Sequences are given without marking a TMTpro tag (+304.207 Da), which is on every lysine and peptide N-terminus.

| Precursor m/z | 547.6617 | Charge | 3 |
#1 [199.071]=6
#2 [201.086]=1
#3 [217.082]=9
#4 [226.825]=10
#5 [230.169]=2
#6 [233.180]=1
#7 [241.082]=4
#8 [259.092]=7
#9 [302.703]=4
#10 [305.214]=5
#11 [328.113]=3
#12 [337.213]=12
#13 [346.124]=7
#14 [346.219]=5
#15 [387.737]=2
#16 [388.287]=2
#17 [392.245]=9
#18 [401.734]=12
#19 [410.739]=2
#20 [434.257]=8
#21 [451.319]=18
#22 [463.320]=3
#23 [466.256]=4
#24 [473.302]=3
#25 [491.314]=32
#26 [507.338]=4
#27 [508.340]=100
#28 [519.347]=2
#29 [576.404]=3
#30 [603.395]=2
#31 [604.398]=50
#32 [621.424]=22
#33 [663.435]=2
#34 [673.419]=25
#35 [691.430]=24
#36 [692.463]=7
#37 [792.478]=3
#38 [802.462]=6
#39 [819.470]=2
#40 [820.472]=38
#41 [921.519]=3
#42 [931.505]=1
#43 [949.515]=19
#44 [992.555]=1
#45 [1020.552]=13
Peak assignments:
451.32,y1
508.34,y2
621.42,y3
692.46,y4
392.25,b1
491.31,b2
604.40,b3
691.43,b4
820.47,b5
949.52,b6
1020.55,b7
302.70,y3-NH3^2
473.30,b2-H2O
673.42,b4-H2O
802.46,b5-H2O
931.51,b6-H2O
463.32,a2
576.40,a3
663.44,a4
792.48,a5
921.52,a6
992.56,a7
199.07,internal SE-H2O
201.09,internal EA
217.08,internal SE
241.08,internal EE-H2O
259.09,internal EE
328.11,internal SEE-H2O
346.12,internal SEE
305.21,whole tag
Top candidate: SVLSEEALGK
Estimated confidence: 0.99
Modifications: only the fixed ones
Elemental formula: C60[13C]14H127N13[15N]4O23
Calculated monoisotopic mass: 1639.9642 Da
Precursor error: -0.6 ppm
Bond coverage: 9 of 9
Organism: Bdellovibrio bacteriovorus

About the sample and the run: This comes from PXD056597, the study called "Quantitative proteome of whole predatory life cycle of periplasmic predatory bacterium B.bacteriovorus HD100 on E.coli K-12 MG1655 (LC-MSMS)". Sample: Bdellovibrio bacteriovorus HD100. Recorded for this sample: strain: HD100 and K-12 MG1655; material: cell pellet; genotype: wild type; medium: Ca/HEPES buffer. The sample was digested using trypsin. Instrument used: Orbitrap Fusion Lumos.